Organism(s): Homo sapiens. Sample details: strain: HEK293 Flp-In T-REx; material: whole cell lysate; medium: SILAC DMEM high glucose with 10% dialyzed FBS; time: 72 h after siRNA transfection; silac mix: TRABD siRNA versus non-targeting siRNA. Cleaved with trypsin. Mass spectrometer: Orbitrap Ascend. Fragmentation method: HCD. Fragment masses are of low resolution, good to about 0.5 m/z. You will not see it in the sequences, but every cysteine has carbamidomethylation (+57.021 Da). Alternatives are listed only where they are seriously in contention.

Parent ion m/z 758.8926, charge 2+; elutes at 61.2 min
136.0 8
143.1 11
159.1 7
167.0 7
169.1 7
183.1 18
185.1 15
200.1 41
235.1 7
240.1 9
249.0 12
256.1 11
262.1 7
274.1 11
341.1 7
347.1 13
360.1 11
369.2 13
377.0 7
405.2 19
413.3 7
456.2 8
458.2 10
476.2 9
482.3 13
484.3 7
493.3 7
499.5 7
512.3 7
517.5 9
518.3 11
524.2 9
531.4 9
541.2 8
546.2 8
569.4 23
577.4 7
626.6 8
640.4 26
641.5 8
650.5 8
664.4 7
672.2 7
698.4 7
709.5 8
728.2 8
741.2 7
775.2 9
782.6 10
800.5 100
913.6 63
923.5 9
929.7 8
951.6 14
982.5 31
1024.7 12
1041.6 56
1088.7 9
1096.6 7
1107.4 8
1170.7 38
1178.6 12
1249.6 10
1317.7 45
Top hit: AQFEQLCASLLAR[+10.0083]
Probability: 99%
Mods: a heavy SILAC label on R13; Formula: C59[13C]6H107N15[15N]4O20S; Precursor mass error: -2.4 ppm; Share of listed intensity explained: 56%; Backbone bonds with an ion: 11 of 12; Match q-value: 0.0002; Protein match: Heat shock 70 kDa protein 4L (HSPA4L, O95757); Protein positions: 304-316; Protein's organism: Homo sapiens; Order taken from the database: A1-Q2
Labelled peaks:
- 167.0: y1-H2O+
- 183.1: b2-NH3+
- 185.1: y1+
- 200.1: b2+
- 256.1: y2+
- 347.1: b3+
- 369.2: y3+
- 458.2: b4-H2O+
- 476.2: b4+
- 482.3: y4+
- 512.3: y9-H2O++
- 569.4: y5+
- 640.4: y6+
- 641.5: y6+ iso1
- 650.5: y11-H2O++
- 800.5: y7+
- 913.6: y8+
- 1041.6: y9+
- 1170.7: y10+
- 1317.7: y11+